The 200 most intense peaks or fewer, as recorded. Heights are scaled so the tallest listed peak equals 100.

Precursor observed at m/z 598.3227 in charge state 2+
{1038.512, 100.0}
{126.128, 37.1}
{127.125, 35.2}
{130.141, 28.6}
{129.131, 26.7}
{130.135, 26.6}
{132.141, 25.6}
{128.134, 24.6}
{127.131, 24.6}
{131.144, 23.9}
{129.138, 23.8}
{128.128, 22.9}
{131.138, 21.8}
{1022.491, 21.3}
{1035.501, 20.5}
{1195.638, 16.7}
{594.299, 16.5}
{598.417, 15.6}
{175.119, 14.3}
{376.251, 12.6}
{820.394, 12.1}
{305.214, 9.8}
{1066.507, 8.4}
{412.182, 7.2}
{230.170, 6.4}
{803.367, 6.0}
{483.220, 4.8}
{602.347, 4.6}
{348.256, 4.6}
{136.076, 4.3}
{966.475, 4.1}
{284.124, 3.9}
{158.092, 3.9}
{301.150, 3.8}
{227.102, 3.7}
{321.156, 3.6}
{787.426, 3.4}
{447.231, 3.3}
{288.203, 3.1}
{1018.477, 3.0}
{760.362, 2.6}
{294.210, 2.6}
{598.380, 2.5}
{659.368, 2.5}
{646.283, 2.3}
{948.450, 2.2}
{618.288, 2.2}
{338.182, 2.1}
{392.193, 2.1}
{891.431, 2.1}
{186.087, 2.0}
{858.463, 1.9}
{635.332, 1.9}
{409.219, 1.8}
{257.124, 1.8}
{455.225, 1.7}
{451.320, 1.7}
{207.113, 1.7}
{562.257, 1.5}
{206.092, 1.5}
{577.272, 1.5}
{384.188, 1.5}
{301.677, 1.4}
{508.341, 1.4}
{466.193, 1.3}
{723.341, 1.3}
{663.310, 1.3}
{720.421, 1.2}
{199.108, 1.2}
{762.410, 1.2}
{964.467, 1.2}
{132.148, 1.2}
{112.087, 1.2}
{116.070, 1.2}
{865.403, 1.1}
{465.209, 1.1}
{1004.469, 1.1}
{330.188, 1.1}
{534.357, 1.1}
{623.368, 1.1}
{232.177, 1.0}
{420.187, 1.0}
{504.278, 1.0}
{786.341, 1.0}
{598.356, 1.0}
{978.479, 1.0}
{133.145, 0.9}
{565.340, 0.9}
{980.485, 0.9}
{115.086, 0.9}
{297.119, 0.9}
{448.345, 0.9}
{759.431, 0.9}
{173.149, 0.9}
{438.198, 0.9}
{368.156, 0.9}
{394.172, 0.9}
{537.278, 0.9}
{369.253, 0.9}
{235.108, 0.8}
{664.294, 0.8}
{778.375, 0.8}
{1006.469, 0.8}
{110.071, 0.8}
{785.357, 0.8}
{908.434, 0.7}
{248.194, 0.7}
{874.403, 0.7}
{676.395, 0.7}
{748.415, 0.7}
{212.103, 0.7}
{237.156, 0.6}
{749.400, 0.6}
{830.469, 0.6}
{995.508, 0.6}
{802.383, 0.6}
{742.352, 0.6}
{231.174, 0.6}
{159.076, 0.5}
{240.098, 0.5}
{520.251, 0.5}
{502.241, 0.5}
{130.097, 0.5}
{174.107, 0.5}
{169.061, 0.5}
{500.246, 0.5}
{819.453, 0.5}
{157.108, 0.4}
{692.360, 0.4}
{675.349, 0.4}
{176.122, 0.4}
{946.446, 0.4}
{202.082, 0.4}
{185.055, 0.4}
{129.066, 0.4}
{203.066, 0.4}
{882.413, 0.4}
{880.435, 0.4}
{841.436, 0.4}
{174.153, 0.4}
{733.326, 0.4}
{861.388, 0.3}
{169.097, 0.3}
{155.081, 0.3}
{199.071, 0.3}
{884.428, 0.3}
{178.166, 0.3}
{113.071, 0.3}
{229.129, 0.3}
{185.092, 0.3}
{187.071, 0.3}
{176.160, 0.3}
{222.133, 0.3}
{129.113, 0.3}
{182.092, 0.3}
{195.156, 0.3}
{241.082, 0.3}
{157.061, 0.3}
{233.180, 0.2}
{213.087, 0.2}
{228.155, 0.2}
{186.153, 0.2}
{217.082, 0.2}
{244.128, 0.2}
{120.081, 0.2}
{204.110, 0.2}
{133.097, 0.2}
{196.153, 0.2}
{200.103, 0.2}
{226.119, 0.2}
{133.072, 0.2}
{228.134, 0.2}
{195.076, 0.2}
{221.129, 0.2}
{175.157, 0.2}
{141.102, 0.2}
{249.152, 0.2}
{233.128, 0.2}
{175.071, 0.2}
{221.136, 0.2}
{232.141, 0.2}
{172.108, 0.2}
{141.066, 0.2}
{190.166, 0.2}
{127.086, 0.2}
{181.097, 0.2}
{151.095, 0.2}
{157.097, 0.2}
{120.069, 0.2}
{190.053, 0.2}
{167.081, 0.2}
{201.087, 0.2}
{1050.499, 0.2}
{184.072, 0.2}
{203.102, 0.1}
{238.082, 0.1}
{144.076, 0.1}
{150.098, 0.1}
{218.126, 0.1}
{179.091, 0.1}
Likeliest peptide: (+304.21)-APEGQAYR
Probability correct: 99%
Molecular formula: C46[13C]7H83N13[15N]2O16
Explained intensity: 63%
Backbone bonds with an ion: 7 of 7
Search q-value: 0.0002
Protein match: Unconventional myosin-XVIIIa (Myo18a, Q9JMH9)
Location: 244-251
Stretches of unproven order: none
Annotation:
112.09 → imm. R-NH3
126.13 → tag reporter
127.13 → tag reporter
127.13 → tag reporter
128.13 → tag reporter
128.13 → tag reporter
129.11 → imm. R
129.13 → tag reporter
129.14 → tag reporter
130.14 → tag reporter
130.14 → tag reporter
131.14 → tag reporter
131.14 → tag reporter
132.14 → tag reporter
132.15 → tag reporter
133.15 → tag reporter
136.08 → imm. Y
157.11 → y1-H2O
158.09 → y1-NH3
175.12 → y1
176.12 → y1 isotope
257.12 → internal GQA
284.12 → internal PEG
305.21 → intact tag
321.16 → y2-NH3
338.18 → y2
348.26 → a1
376.25 → b1
392.19 → y3-NH3
409.22 → y3
412.18 → internal PEGQ
420.19 → internal GQAY
483.22 → internal PEGQA
520.25 → y4-NH3
537.28 → y4
577.27 → y5-NH3
594.30 → y5
602.35 → b3
646.28 → internal PEGQAY
659.37 → b4
723.34 → y6
759.43 → a5
787.43 → b5
802.38 → y7-H2O
803.37 → y7-NH3
820.39 → y7
830.47 → a6
841.44 → b6-NH3
858.46 → b6
1195.64 → precursor

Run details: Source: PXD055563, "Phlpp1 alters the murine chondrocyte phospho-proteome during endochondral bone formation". The biological source of the sample is Mus musculus. Sample details: material: chondrocytes; extract: total protein (unenriched); fraction: 04. The digesting enzyme was trypsin. Acquisition instrument: Orbitrap Fusion Lumos.